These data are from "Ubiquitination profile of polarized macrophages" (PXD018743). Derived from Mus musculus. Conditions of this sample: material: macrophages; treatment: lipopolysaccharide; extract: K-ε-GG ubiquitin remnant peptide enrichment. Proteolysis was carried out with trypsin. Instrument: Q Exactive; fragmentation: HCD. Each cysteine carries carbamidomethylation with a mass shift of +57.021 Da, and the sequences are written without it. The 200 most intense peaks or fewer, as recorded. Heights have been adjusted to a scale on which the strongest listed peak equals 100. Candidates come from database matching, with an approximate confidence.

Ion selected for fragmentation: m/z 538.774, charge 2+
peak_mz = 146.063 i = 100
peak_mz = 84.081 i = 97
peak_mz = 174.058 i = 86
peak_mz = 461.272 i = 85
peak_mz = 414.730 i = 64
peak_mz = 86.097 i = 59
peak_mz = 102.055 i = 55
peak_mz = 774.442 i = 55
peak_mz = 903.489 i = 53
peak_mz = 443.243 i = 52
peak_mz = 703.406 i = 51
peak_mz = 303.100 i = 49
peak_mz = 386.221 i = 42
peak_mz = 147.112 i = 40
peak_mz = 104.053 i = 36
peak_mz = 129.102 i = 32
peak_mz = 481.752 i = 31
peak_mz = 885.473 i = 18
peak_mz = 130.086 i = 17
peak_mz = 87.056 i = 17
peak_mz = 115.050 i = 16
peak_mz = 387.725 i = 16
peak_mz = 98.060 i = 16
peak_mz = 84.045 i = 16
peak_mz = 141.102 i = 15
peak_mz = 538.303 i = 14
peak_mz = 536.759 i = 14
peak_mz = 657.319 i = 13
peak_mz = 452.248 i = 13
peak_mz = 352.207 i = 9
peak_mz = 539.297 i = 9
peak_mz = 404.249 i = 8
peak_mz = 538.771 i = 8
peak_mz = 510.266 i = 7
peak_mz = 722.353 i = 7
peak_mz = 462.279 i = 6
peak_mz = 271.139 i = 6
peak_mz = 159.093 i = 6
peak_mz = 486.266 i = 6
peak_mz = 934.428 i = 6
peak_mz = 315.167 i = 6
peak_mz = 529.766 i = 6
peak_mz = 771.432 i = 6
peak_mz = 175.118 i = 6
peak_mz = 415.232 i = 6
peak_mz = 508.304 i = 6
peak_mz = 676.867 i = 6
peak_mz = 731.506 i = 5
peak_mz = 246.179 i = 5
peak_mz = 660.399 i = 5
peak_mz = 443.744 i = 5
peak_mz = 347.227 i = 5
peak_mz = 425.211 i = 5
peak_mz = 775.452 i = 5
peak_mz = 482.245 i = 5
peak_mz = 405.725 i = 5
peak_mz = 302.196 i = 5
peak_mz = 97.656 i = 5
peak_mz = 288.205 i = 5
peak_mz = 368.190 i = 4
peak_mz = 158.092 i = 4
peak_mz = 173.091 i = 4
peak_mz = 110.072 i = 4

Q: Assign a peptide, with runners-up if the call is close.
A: (+42.01)-MEAK(+114.04)GGTVK
Probability correct: 0.99

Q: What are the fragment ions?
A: 147.112 (y1+), 246.179 (y2+), 347.227 (y3+), 404.249 (y4+), 461.272 (y5+), 703.406 (y6+), 352.207 (y6++), 774.442 (y7+), 387.725 (y7++), 903.489 (y8+), 452.248 (y8++), 174.058 (b1+), 303.100 (b2+), 129.102 (y1-H2O+), 130.086 (y1-NH3+), 885.473 (y8-H2O+), 443.243 (y8-H2O++), 146.063 (a1+), 529.766 (precursor-H2O++), 538.771 (precursor++), 87.056 (GG-CO internal), 115.050 (GG internal), 315.167 (GGTV internal), 84.045 (imm(E-H2O)), 84.081 (imm(K-NH3)), 102.055 (imm(E)), 104.053 (imm(M)), 443.744 (y8-H2O++ 13C), 462.279 (y5+ 13C), 775.452 (y7+ 13C)

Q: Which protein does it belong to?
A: Annexin A4 (Anxa4, P97429), residues 1 to 9.

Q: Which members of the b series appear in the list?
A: b1 and b2.